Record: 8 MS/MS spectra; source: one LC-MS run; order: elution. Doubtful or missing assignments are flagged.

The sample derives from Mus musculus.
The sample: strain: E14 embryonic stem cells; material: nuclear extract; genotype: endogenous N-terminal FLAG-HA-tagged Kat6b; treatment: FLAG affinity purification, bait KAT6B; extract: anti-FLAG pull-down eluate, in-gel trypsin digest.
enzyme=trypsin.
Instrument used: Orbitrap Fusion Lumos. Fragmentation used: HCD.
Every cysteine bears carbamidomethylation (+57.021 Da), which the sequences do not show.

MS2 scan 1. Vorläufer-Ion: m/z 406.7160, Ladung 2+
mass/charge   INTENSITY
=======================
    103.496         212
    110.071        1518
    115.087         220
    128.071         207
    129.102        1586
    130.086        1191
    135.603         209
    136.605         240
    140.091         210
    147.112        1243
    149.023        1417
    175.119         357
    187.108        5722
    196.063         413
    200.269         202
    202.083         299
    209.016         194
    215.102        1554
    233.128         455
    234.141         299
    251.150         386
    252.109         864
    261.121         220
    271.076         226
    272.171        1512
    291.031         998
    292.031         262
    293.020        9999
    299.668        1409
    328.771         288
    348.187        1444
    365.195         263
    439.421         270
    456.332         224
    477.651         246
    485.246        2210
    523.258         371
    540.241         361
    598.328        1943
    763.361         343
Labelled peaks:
  147.112 y1 +K
  234.141 y2 +S
  348.187 y3 +N
  485.246 y4 +H
  598.328 y5 +I
  299.668 y5(2+)
  215.102 b2 +DV
  233.128 b4(2+) +IH
  129.102 y1-18
  130.086 y1-17
  187.108 a2
  202.083 int(NS)
  251.150 int(IH)
  252.109 int(HN)
  365.195 int(IHN)
  110.071 imm(H)
Hits: {"DVIHNSK": "confident, 99%"}
Mods: none; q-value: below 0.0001; Neutral mass: 811.417 Da

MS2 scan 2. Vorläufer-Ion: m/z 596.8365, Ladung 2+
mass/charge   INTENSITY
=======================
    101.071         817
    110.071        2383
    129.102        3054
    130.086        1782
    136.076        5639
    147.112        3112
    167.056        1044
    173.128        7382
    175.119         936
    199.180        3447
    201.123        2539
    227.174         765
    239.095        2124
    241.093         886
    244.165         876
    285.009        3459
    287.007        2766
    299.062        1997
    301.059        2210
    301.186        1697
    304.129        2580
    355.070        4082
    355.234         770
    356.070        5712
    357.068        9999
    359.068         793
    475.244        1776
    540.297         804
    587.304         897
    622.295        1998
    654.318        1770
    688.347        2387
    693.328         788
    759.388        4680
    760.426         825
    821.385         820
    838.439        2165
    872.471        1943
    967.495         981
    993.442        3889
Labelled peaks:
  147.112 y1 +K
  244.165 y2 +P
  301.186 y3 +G
  654.318 y6 +HTD
  838.439 y8 +AL
  540.297 y10(2+) +LQ
  227.174 b2 +LL
  355.234 b3 +Q
  129.102 y1-18
  130.086 y1-17
  475.244 y9-17(2+)
  760.426 b7-17
  199.180 a2
  101.071 imm(Q)
  110.071 imm(H)
Hits: {"LLQALHTDGPK": "confident, 99%"}
Mods: none; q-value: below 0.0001; Neutral mass: 1191.658 Da
Probable co-eluting peptide: GTYLATFHQR/2 at m/z 597.31, with y1 175.119, y4 587.304, y5 688.347, y6 759.388, y7 872.471

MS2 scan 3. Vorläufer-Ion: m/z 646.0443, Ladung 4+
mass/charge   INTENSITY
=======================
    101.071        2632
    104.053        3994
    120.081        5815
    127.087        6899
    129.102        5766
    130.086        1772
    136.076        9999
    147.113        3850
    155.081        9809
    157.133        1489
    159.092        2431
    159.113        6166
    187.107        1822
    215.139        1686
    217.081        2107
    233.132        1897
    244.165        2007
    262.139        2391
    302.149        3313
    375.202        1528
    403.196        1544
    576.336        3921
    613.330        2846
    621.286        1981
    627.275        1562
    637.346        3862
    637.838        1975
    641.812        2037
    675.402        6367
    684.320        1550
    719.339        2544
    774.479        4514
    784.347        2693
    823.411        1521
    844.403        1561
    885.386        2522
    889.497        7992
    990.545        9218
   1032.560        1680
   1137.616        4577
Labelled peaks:
  147.113 y1 +K
  262.139 y2 +D
  621.286 y5 +EMV
  784.347 y6 +Y
  885.386 y7 +T
  627.275 b10(2+)
  719.339 b12(2+) +LA
  129.102 y1-18
  130.086 y1-17
  302.149 y5-18(2+)
  101.071 imm(Q)
  104.053 imm(M)
  136.076 imm(Y)
Hits: {"CKEYSDDKVQLAMQTYEMVDK": "fairly confident, 90%"}
Mods: only the fixed ones; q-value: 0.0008; Neutral mass: 2580.148 Da
Probable co-eluting peptide: GPFTDVVTTNLK/2 at m/z 646.35, with b2 155.081, b4 403.196, y5 576.336, y6 675.402, y8 889.497, y9 990.545, y10 1137.616

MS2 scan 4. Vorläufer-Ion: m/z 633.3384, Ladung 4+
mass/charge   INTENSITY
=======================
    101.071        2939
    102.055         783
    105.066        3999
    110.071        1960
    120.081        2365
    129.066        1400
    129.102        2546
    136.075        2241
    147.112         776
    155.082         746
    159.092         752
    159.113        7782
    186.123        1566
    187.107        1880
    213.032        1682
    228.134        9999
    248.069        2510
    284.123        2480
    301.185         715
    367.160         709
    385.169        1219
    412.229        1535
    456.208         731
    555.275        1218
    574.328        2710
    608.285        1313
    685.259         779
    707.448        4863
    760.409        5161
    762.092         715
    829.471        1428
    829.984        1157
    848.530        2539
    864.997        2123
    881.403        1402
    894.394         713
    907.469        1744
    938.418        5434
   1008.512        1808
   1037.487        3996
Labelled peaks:
  147.112 y1 +K
  412.229 y3 +HQ
  848.530 y7
  707.448 y13(2+)
  864.997 y16(2+) +AED
  248.069 b2 +SC
  129.102 y1-18
  685.259 b7-18
  284.123 int(PGE)
  385.169 int(PGET)
  456.208 int(PGETA)
  555.275 int(PGETAV)
  101.071 imm(Q)
  102.055 imm(E)
  110.071 imm(H)
Hits: {"SCPGETAVAEDPAGLKVPLLLHQK": "fairly confident, 90%"}
Mods: only the fixed ones; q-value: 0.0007; Neutral mass: 2529.324 Da

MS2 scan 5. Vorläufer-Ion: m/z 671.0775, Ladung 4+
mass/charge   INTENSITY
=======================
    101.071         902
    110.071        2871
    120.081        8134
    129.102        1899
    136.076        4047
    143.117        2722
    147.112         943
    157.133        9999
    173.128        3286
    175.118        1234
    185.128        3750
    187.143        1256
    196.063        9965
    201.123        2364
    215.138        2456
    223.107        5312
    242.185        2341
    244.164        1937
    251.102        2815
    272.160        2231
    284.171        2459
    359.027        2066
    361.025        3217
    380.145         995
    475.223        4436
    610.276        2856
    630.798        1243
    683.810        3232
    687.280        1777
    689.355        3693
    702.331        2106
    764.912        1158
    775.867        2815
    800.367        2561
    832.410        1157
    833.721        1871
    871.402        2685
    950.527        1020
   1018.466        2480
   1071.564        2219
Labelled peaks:
  147.112 y1 +K
  284.171 y2 +H
  687.280 y5 +CQD
  800.367 y6 +L
  871.402 y7 +A
  1018.466 y8 +F
  185.128 b2 +AL
  272.160 b3 +S
  702.331 b13(2+)
  775.867 b14(2+) +F
  832.410 b15(2+) +I
  129.102 y1-18
  630.798 y10-18(2+)
  157.133 a2
  244.164 a3
  173.128 int(LS-28)
  201.123 int(LS)
  101.071 imm(Q)
  110.071 imm(H)
  120.081 imm(F)
Hits: {"ALSLAVHCVEHDAFIFALCQDHK": "fairly confident, 90%"}
Mods: only the fixed ones; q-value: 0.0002; Neutral mass: 2680.281 Da

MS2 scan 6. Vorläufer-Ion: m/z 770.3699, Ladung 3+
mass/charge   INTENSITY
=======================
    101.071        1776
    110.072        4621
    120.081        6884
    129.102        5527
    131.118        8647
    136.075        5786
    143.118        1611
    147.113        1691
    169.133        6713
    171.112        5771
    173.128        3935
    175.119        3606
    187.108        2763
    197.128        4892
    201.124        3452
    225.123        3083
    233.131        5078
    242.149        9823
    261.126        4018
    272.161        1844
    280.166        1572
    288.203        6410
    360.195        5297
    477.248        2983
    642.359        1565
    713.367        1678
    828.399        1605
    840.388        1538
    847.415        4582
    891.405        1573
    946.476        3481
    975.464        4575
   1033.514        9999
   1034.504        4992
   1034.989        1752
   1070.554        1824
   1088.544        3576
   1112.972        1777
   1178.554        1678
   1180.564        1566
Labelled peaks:
  147.113 y1 +K
  477.248 y4 +GCL
  713.367 y6 +HV
  828.399 y7 +D
  975.464 y8 +F
  1088.544 y9 +L
  840.388 y14(2+)
  242.149 b2 +LQ
  129.102 y1-18
  1070.554 y9-18
  225.123 b2-17
  101.071 imm(Q)
  110.072 imm(H)
  120.081 imm(F)
Hits: {"LQSSLTCNSMVLFDHVGCLK": "fairly confident, 90%"}
Mods: only the fixed ones; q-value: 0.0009; Neutral mass: 2308.088 Da

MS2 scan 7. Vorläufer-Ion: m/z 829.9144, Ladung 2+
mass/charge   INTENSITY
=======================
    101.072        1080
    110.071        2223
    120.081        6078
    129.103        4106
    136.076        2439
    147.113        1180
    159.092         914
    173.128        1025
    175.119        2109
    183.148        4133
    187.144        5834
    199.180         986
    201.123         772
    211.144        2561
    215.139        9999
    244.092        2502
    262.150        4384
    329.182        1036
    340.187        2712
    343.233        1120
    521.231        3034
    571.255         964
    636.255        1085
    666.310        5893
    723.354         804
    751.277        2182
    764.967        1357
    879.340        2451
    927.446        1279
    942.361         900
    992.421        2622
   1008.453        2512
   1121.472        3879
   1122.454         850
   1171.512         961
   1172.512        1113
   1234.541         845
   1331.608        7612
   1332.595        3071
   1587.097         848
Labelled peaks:
  175.119 y1 +R
  262.150 y2 +S
  521.231 y5 +GSD
  636.255 y6 +D
  751.277 y7 +D
  879.340 y8 +Q
  992.421 y9 +L
  1121.472 y10 +E
  1234.541 y11 +L
  1331.608 y12 +P
  666.310 y12(2+)
  215.139 b2 +TL
  187.144 a2
  183.148 int(LP-28)
  211.144 int(LP)
  244.092 int(QD)
  340.187 int(PLE)
  101.072 imm(Q)
Hits: {"TLLPLELQDDGSDSR": "confident, 99%"}
Mods: none; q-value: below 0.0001; Neutral mass: 1657.814 Da

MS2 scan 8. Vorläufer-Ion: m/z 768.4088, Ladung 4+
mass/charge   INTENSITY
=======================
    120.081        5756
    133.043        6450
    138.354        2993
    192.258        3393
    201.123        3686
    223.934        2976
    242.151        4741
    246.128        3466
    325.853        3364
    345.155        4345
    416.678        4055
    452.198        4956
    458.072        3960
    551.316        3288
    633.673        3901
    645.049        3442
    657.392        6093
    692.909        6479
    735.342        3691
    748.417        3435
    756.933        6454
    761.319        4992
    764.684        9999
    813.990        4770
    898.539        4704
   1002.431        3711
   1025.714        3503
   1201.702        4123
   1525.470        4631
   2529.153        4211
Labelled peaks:
  657.392 y12(2+)
  692.909 y13(2+) +A
  756.933 y14(2+) +Q
  898.539 y17(2+) +AVL
  761.319 b6
  748.417 y14-17(2+)
  242.151 int(AAV)
  345.155 int(CLA)
  133.043 imm(C(cam))
Hits: {"M[+15.9949]NEEQIAAVCLAVLQALAVLHAQGVIHR": "tentative, 60%"}
Neutral mass: 3069.606 Da